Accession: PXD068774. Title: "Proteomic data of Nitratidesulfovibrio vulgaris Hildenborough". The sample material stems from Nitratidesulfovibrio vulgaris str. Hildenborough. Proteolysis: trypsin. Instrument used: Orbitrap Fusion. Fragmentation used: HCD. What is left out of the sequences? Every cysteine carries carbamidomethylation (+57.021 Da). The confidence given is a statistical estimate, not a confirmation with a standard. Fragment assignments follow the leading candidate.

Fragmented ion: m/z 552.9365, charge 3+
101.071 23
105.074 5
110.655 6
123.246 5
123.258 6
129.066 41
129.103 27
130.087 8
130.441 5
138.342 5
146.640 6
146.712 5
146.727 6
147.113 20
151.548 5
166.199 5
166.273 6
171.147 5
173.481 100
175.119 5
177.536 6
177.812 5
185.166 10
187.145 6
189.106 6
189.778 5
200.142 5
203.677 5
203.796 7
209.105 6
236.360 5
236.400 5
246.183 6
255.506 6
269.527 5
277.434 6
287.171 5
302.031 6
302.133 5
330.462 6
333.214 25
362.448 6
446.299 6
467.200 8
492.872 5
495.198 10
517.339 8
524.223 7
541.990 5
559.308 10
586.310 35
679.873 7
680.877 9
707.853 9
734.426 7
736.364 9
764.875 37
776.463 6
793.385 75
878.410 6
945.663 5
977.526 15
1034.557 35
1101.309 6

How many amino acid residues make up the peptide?
It contains 20 residues.

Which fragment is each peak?
793.385 y19^2+, 129.066 b2, 764.875 y18^2+, 1034.557 y12, 586.310 y13^2+, 129.103 y1-H2O, 333.214 y3, 101.071 a2, 147.113 y1, 977.526 y11, 707.853 y16^2+, 736.364 y17^2+, 517.339 y5, 130.087 y1-NH3, 246.183 y2, 446.299 y4, 209.105 internal AH

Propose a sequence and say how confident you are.
1. AGGGGDAHGGGSGTTAISVK - 0.99

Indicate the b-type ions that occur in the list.
b2.

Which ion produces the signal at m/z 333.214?
m/z 333.214, ion y3, the last 3 residues (SVK), charge 1+.

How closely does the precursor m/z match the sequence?
The error is +0.8 ppm relative to the theoretical m/z of 552.9361.

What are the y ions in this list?
y1, y2, y3, y4, y5, y11, y12, y13, y16, y17, y18 and y19.